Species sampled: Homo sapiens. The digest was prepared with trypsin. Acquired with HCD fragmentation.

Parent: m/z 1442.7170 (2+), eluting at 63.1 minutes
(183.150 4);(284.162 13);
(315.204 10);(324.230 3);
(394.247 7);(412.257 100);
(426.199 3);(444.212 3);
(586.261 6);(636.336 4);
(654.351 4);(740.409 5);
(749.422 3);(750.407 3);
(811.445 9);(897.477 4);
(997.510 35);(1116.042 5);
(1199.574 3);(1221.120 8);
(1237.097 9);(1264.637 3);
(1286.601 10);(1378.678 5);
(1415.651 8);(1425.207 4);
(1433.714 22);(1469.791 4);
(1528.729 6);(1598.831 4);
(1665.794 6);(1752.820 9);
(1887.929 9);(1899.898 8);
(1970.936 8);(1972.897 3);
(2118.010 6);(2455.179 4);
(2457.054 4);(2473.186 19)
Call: ELNSPILFAFSHLESSDGEAGRDPPAK
Chance of being right: 98%
Mods: none
Theoretical neutral mass: 2883.4039 Da
Precursor mass error: +5.4 ppm
Explained intensity: 90%
Bond coverage: 17 of 26
Source protein: Adhesion G protein-coupled receptor E5 (ADGRE5, P48960)
Location: 457-483
Species: Homo sapiens
Neutral mass: 2883.419 Da
Annotation:
- 315.204: y3
- 324.230: PIL internal
- 394.247: y4-H2O
- 412.257: y4
- 426.199: b4-H2O
- 444.212: b4
- 636.336: b6-H2O
- 654.351: b6
- 740.409: y7
- 749.422: b7-H2O
- 750.407: b7-NH3
- 811.445: y8
- 897.477: b8-NH3
- 997.510: y10
- 1116.042: y21++
- 1199.574: y12
- 1221.120: y23++
- 1237.097: b23++
- 1264.637: y24++
- 1286.601: y13
- 1415.651: y14
- 1433.714: prec-H2O++
- 1469.791: b13
- 1528.729: y15
- 1598.831: b14
- 1665.794: y16
- 1752.820: y17
- 1887.929: b17
- 1899.898: y18
- 1970.936: y19
- 2118.010: y20
- 2455.179: b23-H2O
- 2473.186: b23